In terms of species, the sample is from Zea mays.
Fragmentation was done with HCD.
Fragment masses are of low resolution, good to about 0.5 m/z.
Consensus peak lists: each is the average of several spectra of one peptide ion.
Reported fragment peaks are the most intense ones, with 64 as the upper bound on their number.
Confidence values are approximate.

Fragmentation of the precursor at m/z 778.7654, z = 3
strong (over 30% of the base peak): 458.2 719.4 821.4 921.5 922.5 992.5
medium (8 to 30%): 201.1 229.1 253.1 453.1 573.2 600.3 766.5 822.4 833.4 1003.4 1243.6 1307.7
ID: ALLIGGGIANFTDVATTFNGIIR (confidence 90%)
Theoretical neutral mass: 2333.2743 Da; Order not shown by the fragments: A1-A9, N10-F11, T12-D13, F18-N19, I21-R23
Peak identities:
* 201.1 = y3^2
* 458.2 = y4
* 719.4 = y6
* 766.5 = b9
* 921.5 = y8
* 922.5 = y8 iso1
* 992.5 = y9
* 1243.6 = b13
* 1307.7 = y12